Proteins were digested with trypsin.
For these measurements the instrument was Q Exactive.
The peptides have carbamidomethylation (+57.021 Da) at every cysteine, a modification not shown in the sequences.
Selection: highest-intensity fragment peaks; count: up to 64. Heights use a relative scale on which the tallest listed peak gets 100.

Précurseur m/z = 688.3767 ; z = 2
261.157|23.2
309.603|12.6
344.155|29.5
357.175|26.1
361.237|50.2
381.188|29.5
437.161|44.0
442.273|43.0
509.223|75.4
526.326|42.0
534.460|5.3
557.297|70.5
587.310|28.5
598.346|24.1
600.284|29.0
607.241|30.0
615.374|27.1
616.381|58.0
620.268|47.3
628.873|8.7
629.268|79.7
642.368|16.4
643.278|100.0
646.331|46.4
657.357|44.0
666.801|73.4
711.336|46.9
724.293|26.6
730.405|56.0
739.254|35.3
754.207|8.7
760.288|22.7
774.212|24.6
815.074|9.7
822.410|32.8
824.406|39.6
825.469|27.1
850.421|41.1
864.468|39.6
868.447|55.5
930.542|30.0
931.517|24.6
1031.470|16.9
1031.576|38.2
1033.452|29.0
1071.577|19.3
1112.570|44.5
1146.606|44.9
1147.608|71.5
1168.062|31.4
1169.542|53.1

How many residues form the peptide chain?
Residues: 12.

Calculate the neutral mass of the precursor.
The calculation (m/z − 1.00728) × 2 returns 1374.739 Da.

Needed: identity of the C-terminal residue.
Lysine (K).

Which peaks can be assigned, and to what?
y2 = 261.157 | y5 = 615.374 | y6 = 730.405 | y8 = 930.542 | y9 = 1031.576 | y10 = 1146.606 | b6 = 646.331 | b7 2+ = 381.188 | y5-NH3 = 598.346 | y7-H2O = 825.469

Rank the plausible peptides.
TKDTSLDQLLNK (99%)

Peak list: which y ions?
y2, y5, y6, y8, y9 and y10.